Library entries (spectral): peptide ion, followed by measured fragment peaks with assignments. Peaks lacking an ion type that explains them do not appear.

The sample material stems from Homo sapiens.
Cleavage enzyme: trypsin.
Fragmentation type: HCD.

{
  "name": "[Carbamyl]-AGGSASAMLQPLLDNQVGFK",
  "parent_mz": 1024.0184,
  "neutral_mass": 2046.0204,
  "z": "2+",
  "Mz": [1130.621, 527.221, 369.152, 456.184, 387.162, 298.115, 351.202, 316.125, 692.374, 1241.656, 545.231, 229.093, 807.397, 439.254, 681.357, 1371.768, 450.271, 920.482, 474.194, 294.181, 676.275, 147.113, 1113.589, 1502.815, 561.307, 553.301, 358.136, 172.072],
  "RelativeIntensity": [100, 91, 67, 65, 45, 40, 29, 28, 26, 24, 23, 20, 20, 17, 17, 16, 15, 14, 13, 12, 12, 11, 11, 9, 8, 7, 7, 7],
  "assignment": ["y(10)+", "b(7)-H2O+", "b(5)-H2O+", "b(6)-H2O+", "b(5)+", "b(4)-H2O+", "y(3)+", "b(4)+", "y(6)+", "y(11)-NH3+", "b(7)+", "b(3)+", "y(7)+", "int PLLD", "int PLLDNQ", "y(12)+", "y(4)+", "y(8)+", "b(6)+", "y(2)+", "b(8)+", "y(1)+", "y(10)-NH3+", "y(13)+", "y(5)-NH3+", "int PLLDN", "int DNQ", "b(2)+"]
}
Assignment confidence: 0.99

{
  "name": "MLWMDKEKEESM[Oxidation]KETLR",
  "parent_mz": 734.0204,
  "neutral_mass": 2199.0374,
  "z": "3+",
  "Mz": [217.137, 978.465, 159.092, 885.425, 712.688, 652.646, 946.465, 245.132, 819.905, 215.140, 853.425, 690.345, 431.214, 104.054, 175.119, 762.392, 518.294, 787.906, 646.390, 730.394, 1035.008],
  "RelativeIntensity": [100, 72, 64, 45, 44, 41, 37, 31, 28, 26, 25, 17, 17, 17, 17, 15, 14, 13, 12, 11, 10],
  "assignment": ["a(2)+", "y(15)++", "W immonium", "y(14)++", "parent-CH4SO+++", "y(15)+++", "y(15)-CH4SO++", "b(2)+", "y(13)++", "int TL", "y(14)-CH4SO++", "y(16)+++", "b(3)+", "M immonium", "y(1)+", "y(12)++", "y(4)+", "y(13)-CH4SO++", "y(5)+", "y(12)-CH4SO++", "y(16)++"]
}
Assignment confidence: 0.98

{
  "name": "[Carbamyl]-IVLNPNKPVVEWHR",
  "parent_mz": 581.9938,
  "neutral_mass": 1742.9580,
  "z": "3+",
  "Mz": [129.102, 922.490, 256.166, 228.171, 157.097, 212.103, 175.119, 185.165, 498.257, 726.371, 340.199, 631.343, 213.160, 627.299, 1050.584, 1261.677, 228.135, 369.250],
  "RelativeIntensity": [100, 96, 68, 56, 44, 27, 25, 16, 16, 15, 15, 15, 13, 13, 12, 9, 9, 8],
  "assignment": ["a(1)+", "y(7)+", "b(2)+", "a(2)+", "b(1)+", "int NP", "y(1)+", "int VL-CO", "y(3)+", "y(5)+", "int PNK", "y(10)++", "int VL", "y(4)+", "y(8)+", "y(10)+", "int LN", "b(3)+"]
}
Assignment confidence: 0.99